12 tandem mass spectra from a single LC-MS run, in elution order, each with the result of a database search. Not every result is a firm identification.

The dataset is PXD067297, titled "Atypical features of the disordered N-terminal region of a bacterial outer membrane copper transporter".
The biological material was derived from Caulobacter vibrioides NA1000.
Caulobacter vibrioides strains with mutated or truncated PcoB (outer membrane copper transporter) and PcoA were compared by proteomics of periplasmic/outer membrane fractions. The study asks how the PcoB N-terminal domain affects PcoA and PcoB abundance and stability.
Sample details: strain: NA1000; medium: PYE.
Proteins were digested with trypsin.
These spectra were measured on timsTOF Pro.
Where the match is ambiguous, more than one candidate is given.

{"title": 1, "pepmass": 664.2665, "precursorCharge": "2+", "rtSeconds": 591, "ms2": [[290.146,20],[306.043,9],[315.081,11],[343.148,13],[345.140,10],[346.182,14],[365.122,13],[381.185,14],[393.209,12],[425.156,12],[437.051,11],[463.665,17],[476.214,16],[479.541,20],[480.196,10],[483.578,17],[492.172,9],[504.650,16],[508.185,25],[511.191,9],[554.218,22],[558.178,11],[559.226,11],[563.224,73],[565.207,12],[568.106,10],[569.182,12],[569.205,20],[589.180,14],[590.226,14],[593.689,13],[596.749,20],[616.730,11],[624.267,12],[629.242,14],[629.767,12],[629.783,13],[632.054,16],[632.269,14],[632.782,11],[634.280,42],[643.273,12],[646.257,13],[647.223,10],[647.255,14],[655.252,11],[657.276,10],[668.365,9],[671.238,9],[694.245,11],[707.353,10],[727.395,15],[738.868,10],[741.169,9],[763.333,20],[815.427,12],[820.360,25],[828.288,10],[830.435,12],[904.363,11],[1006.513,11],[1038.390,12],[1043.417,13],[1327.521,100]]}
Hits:
- AMM[Oxidation]GTGEGTGEDR [85%]
- AM[Oxidation]MGTGEGTGEDR [10%]
Too few site-determining ions to place the modification firmly.
Elemental formula: C49H82N16O23S2
Source protein: Cell division protein FtsZ (ftsZ, B8H080)
Protein's organism: Caulobacter vibrioides
Annotation (best match):
y2 290.146
internal GTGE 345.140
y4 476.214
a5 480.196
b5 508.185
y11-H2O^2 554.218
y11^2 563.224
b6 565.207
precursor-CH4SO^2 632.269
y6 634.280
precursor-H2O^2 655.252
b7 694.245
y7 763.333
y9-NH3 904.363
b11 1038.390
precursor 1327.521

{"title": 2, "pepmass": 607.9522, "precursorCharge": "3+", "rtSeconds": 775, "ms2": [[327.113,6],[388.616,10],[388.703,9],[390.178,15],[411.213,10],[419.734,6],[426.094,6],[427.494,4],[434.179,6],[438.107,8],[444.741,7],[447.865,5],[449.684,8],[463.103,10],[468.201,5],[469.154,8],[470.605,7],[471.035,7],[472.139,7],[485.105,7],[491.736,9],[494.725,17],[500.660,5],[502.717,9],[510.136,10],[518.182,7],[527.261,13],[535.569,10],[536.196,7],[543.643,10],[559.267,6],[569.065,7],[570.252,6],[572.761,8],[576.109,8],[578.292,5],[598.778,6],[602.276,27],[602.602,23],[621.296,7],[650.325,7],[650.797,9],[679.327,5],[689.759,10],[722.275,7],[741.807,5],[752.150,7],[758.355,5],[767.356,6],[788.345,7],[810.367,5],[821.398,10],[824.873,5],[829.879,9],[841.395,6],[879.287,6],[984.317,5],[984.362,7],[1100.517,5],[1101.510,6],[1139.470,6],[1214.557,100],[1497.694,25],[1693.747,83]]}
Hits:
- KAAAENVHC[Carbamidomethyl]YGVNTC[Carbamidomethyl]K [90%]
Elemental formula: C75H120N24O25S2
Source protein: Silver efflux pump (CCNA_03001, A0A0H3CDN1)
Protein's organism: Caulobacter vibrioides
Annotation:
y3-H2O 390.178
b8^2 411.213
internal HC[Carbamidomethyl]YG 518.182
b10^2 572.761
precursor-NH3^3 602.276
y5 621.296
b12^2 650.797
b14^2 758.355
y7 841.395
b14-H2O 1497.694
y15 1693.747

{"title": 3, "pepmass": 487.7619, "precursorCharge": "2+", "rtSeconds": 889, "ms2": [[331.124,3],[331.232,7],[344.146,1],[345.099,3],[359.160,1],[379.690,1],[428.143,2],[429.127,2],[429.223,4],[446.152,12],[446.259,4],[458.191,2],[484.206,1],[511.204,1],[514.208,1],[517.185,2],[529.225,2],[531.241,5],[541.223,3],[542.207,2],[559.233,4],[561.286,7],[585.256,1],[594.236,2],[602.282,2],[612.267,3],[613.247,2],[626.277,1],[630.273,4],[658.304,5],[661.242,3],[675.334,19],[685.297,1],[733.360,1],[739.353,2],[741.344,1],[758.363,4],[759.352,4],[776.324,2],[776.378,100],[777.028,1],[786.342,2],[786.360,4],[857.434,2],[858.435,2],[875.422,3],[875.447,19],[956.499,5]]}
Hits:
- VVTNDDLAK [99%]
Elemental formula: C41H71N11O16
Source protein: Beta-ketoacyl-[acyl-carrier-protein] synthase III (fabH, Q9A8I4)
Protein's organism: Caulobacter vibrioides
Annotation:
internal TND 331.124
y3 331.232
internal DDL 344.146
y7-H2O^2 379.690
y8-H2O^2 429.223
internal TNDD 446.152
y4 446.259
internal NDDL 458.191
y5 561.286
b6-H2O 626.277
y6-NH3 658.304
y6 675.334
b7-H2O 739.353
y7-H2O 758.363
y7-NH3 759.352
y7 776.378
y8-H2O 857.434
y8-H2O+i 858.435
y8 875.447

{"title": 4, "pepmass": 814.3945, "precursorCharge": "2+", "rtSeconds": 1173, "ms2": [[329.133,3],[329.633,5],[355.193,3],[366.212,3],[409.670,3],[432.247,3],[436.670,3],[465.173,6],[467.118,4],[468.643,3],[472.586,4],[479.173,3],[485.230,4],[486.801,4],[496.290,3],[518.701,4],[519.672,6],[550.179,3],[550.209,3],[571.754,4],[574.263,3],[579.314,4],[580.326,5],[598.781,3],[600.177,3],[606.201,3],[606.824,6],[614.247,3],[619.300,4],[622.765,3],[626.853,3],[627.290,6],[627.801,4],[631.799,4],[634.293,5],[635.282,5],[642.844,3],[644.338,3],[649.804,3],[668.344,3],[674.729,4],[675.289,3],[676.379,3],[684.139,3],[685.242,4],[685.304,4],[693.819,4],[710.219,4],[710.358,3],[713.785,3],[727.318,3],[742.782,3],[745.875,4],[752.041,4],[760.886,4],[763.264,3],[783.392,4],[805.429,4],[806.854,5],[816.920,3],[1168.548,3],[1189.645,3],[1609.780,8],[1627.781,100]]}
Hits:
- HGEHGDEHLIALDGK [60%]
- none of these [40%]
Annotation:
y4 432.247
b11^2 598.781
y14^2 745.875
precursor 1627.781

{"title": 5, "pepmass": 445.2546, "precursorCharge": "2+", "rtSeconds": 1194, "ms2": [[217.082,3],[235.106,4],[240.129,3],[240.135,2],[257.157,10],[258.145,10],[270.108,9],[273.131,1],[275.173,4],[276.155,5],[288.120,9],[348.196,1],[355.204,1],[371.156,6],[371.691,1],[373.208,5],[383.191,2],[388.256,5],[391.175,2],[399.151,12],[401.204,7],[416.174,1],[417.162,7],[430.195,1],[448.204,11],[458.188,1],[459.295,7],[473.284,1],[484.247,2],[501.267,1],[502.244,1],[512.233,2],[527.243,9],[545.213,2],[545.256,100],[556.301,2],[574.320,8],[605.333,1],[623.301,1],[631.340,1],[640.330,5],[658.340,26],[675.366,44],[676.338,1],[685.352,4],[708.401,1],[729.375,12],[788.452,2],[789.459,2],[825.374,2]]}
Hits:
- TLTDAIQK [99%]
Elemental formula: C38H68N10O14
Source protein: Fasciclin domain cell surface protein (CCNA_00419, A0A0H3C6U7)
Protein's organism: Caulobacter vibrioides
Annotation:
y2-NH3 258.145
internal TDA-H2O 270.108
y2 275.173
internal TDA 288.120
y3 388.256
internal LTDA 401.204
y4 459.295
b5-H2O 484.247
b5 502.244
y5-H2O 556.301
y5 574.320
y6-NH3 658.340
y6 675.366
y7 788.452

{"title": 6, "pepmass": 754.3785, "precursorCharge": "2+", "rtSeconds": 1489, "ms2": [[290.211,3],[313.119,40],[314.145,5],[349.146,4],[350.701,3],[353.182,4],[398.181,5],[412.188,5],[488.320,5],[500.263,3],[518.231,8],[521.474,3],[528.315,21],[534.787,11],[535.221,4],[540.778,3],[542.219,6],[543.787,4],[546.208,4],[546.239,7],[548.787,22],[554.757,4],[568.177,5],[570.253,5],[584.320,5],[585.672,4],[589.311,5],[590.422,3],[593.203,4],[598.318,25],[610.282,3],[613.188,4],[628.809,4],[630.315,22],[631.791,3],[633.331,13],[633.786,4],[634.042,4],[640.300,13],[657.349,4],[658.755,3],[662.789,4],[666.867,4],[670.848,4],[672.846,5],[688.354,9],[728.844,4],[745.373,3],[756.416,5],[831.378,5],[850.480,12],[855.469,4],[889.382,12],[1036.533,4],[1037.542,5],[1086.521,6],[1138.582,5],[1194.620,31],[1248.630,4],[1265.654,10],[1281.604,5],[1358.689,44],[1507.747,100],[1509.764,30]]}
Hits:
- NQAGTGEAQYVTIR [90%]
Elemental formula: C63H102N20O23
Source protein: TonB-dependent receptor (CCNA_00598, A0A0H3C5U6)
Protein's organism: Caulobacter vibrioides
Annotation:
b3 314.145
y4 488.320
y12^2 633.331
y13-H2O^2 688.354
precursor-H2O^2 745.373
y7 850.480
y9 1036.533
y9+i 1037.542
y11 1194.620
y12-NH3 1248.630
y12 1265.654
precursor 1507.747

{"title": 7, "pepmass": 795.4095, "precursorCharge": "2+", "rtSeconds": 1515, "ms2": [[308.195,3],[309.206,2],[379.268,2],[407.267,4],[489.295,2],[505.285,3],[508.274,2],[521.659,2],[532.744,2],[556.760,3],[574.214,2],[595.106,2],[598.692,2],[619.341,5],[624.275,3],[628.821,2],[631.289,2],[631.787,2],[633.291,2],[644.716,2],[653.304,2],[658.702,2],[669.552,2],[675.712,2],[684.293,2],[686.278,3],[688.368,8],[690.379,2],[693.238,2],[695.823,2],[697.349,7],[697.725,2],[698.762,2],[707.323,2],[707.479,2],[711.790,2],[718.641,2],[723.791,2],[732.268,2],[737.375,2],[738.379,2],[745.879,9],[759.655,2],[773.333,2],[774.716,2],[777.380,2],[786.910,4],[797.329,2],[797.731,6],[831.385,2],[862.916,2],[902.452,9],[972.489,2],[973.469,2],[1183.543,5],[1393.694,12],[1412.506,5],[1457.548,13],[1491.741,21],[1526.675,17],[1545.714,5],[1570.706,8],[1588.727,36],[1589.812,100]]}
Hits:
- VPPLPDAPDPSDKNK [90%]
Elemental formula: C70H112N18O24
Source protein: Pseudouridine synthase (CCNA_02059, A0A0H3C9P6)
Protein's organism: Caulobacter vibrioides
Annotation:
a4 379.268
b4 407.267
b6 619.341
y6 688.368
b7 690.379
y13^2 697.349
y14-NH3^2 737.375
y14^2 745.879
precursor-NH3^2 786.910
b9 902.452
y11 1183.543
y13 1393.694
precursor 1589.812

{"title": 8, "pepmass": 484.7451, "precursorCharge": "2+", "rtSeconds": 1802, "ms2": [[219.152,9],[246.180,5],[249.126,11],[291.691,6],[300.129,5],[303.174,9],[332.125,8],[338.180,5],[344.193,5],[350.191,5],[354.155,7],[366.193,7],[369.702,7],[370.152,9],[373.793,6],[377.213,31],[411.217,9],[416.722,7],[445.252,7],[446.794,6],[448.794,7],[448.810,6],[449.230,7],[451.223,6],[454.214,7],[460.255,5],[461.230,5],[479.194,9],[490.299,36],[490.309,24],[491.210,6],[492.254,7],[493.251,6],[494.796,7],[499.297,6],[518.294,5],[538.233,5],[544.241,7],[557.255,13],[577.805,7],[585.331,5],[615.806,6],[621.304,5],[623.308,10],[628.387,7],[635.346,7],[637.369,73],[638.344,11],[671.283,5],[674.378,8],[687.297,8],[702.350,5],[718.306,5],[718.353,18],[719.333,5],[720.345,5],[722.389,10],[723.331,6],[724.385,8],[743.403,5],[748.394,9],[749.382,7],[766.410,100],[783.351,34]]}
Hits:
- AMEFITTR [99%]
Elemental formula: C42H69N11O13S
Source protein: UvrABC system protein C (uvrC, Q9A4F3)
Protein's organism: Caulobacter vibrioides
Annotation:
b3 332.125
y3 377.213
y7^2 449.230
b4 479.194
y4 490.299
y5 637.369
y6-H2O 748.394
y6-NH3 749.382
y6 766.410

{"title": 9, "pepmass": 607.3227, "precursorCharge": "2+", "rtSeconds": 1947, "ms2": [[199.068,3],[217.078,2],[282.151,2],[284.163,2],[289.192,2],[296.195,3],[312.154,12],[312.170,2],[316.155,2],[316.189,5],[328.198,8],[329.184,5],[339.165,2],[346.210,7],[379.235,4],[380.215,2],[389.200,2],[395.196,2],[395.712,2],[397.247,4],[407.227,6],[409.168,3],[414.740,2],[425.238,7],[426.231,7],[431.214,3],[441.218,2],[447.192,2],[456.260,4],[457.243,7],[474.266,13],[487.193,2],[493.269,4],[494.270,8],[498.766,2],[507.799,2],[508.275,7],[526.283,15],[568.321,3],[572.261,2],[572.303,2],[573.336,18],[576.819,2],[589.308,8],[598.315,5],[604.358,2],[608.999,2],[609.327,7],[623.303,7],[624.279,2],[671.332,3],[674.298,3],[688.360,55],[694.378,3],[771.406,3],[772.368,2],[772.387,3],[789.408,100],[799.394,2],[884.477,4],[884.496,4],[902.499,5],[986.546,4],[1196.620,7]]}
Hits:
- [Gln->pyro-Glu]-QVTLTDVQQAK [99%]
Elemental formula: C52H88N14O19
Source protein: Type I secretion outer membrane protein RsaFa (rsaFa, A0A0H3C731)
Protein's organism: Caulobacter vibrioides
Annotation:
a3 284.163
b3 312.154
internal TLT 316.189
y3-H2O 328.198
y3-NH3 329.184
y3 346.210
b4-H2O 407.227
b4 425.238
internal TLTD 431.214
y4-NH3 457.243
y4 474.266
y9-H2O^2 493.269
b5-H2O 508.275
b5 526.283
y5 573.336
precursor-H2O^2 598.315
b6-H2O 623.303
y6-NH3 671.332
y6 688.360
y7-NH3 772.387
y7 789.408
y8-H2O 884.477
y8 902.499

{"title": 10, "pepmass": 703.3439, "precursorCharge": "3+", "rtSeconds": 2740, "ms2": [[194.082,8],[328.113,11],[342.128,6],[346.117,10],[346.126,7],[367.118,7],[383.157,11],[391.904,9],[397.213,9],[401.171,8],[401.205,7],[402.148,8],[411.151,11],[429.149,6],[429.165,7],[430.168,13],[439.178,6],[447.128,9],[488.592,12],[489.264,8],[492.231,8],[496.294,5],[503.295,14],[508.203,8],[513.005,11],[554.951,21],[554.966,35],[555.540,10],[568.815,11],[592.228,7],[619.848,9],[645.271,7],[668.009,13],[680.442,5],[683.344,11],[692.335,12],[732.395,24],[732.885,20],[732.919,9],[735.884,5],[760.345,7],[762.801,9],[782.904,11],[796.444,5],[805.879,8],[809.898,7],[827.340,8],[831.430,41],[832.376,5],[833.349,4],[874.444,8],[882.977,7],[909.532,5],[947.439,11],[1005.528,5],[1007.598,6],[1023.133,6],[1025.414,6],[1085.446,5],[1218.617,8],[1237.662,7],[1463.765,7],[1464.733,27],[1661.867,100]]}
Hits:
- EDTTPTPETMPLDALIAHR [90%]
Elemental formula: C90H146N24O32S
Source protein: 2-oxoacid ferredoxin oxidoreductase Vor (vor, A0A0H3CCR2)
Protein's organism: Caulobacter vibrioides
Annotation:
b3-H2O 328.113
b3 346.126
internal TTPT 401.205
b4-H2O 429.165
y4 496.294
y9^2 503.295
y10^2 568.815
b6 645.271
y13^2 732.395
y14^2 782.904
y15^2 831.430
b10-H2O 1085.446
y11 1237.662
y13 1463.765
y15 1661.867

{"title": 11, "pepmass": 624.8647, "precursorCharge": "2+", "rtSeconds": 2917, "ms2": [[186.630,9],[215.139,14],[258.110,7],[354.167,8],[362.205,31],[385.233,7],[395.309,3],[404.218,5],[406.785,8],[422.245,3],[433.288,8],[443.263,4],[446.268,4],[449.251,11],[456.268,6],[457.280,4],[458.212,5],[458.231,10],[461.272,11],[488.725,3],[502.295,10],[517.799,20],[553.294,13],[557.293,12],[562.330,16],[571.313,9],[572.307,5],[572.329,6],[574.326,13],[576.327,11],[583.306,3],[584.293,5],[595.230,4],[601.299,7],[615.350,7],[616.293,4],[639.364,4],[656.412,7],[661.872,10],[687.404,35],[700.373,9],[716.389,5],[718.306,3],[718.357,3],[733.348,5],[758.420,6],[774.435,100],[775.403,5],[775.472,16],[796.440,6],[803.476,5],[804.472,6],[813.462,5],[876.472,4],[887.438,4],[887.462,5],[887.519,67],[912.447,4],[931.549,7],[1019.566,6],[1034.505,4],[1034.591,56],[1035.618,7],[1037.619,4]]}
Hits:
- TLFLSLQELGK [99%]
Elemental formula: C58H97N13O17
Source protein: Multifunctional fatty acid oxidation complex subunit alpha FadJ (CCNA_00074, A0A0H3C4F3)
Protein's organism: Caulobacter vibrioides
Annotation:
b2 215.139
internal QE 258.110
b3 362.205
y4 446.268
b4-H2O 457.280
y9^2 517.799
y5-NH3 557.293
b5 562.330
y5 574.326
y6 687.404
y7 774.435
a7 775.472
b7 803.476
y8 887.519
y9 1034.591

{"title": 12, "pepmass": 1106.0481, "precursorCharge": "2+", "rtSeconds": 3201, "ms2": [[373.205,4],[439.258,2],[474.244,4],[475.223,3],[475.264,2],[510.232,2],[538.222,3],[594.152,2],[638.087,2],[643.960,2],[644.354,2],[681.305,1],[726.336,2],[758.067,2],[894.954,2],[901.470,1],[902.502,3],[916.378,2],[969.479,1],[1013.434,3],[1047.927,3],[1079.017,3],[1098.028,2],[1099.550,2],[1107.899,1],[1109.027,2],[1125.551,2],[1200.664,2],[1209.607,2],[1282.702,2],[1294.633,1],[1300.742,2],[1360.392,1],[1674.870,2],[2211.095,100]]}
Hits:
- GFAFDPDYVGQLSGLAVTPEK [60%]
- none of these [40%]
Annotation:
y3 373.205
a5 510.232
b5 538.222
y6 644.354
y17^2 894.954
precursor 2211.095